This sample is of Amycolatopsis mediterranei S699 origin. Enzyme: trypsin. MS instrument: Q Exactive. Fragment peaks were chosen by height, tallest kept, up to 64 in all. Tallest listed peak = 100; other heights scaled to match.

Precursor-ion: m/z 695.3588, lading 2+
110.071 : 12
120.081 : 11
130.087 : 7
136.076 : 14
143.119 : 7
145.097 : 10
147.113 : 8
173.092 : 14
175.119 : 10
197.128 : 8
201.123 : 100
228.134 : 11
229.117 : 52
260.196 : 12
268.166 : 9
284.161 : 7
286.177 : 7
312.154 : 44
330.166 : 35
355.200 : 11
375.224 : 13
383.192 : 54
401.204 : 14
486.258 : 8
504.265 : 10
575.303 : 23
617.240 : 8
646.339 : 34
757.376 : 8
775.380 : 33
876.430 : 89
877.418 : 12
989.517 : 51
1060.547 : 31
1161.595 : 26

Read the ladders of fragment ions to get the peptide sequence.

The precursor sits at m/z 695.3588 with charge 2+, so the neutral mass is 1388.703 Da.

y series (read from the C-terminus; start 19.018, water plus a proton):
y1 147.113: +128.095 = K
y2 260.196: +113.083 = L/I
y3 375.224: +115.028 = D
y4 504.265: +129.041 = E
y5 575.303: +71.038 = A
y6 646.339: +71.036 = A
y7 775.380: +129.041 = E
y8 876.430: +101.050 = T
y9 989.517: +113.087 = L/I
y10 1060.547: +71.030 = A
y11 1161.595: +101.048 = T
Interval from the last y ion to the full peptide (MH+): 228.12 = a mass that would fit D + L/I, or E + V

From a start of one proton (1.007), the b ions read from the N-terminal end:
b2 229.117: +228.110 = a mass that would fit D + L/I, or E + V, or M + P
b3 330.166: +101.049 = T
b4 401.204: +71.038 = A

That gives (228.110 Da)TALTEAAEDLK; these steps do not settle the rest. Leu and Ile weigh the same, so both are written L.

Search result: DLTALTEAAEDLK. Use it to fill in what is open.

DL weighs 228.111, for the gap of 228.110.
Its calculated mass is 1388.703 Da, and the precursor gives 1388.703.

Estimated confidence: 0.99
Peaks accounted for:
y1-NH3	130.087
int. TA-CO	145.097
y1	147.113
int. TA	173.092
a2	201.123
b2	229.117
y2	260.196
int. LTA-H2O	268.166
int. LTA	286.177
b3-H2O	312.154
b3	330.166
y3	375.224
b4-H2O	383.192
b4	401.204
y4-H2O	486.258
y4	504.265
y5	575.303
y6	646.339
y7-H2O	757.376
y7	775.380
y8	876.430
y9	989.517
y10	1060.547
y11	1161.595